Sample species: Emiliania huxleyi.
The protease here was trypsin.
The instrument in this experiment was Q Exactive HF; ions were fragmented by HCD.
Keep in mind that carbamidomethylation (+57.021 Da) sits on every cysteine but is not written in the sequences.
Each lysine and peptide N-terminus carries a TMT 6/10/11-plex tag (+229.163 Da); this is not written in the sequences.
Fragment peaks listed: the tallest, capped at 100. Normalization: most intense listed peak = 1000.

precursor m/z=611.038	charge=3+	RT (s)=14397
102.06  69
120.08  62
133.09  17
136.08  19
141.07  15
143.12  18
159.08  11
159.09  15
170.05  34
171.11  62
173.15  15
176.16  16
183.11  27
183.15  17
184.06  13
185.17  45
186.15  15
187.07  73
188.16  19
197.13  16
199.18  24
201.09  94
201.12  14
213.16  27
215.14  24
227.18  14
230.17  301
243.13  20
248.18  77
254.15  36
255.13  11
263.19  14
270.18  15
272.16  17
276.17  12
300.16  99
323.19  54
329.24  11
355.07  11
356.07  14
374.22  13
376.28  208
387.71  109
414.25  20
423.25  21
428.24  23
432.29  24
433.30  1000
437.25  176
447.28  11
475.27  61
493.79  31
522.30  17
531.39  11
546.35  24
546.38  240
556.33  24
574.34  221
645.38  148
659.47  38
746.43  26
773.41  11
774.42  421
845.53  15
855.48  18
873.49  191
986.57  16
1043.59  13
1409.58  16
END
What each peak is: y1 376.28, y2 433.30, y3 546.38, y4 659.47, y6 845.53, b2 374.22, b3 475.27, b4 574.34, b5 645.38, b6 774.42, b7 873.49, b8 986.57, b9 1043.59, b4-H2O 556.33, b7-H2O 855.48, a3 447.28, a4 546.35, a6 746.43, VA-CO internal 143.12, GE-CO internal 159.08, VA internal 171.11, TV-H2O internal 183.11, VL-CO internal 185.17, GE internal 187.07, LL-CO internal 199.18, AE internal 201.09, TV internal 201.12, VL internal 213.16, EL-CO internal 215.14, LL internal 227.18, EL internal 243.13, TVA-H2O internal 254.15, VLG internal 270.18, TVA internal 272.16, VAE internal 300.16, imm. E 102.06, whole tag 230.17
Sequence: GSTVAEVLGELLGK
Match probability: 0.99
Modifications: only the fixed ones
Elemental formula: C76[13C]8H145N17[15N]2O25
Monoisotopic mass: 1830.0868 Da
Matched intensity: 80%
Bonds covered: 12 of 13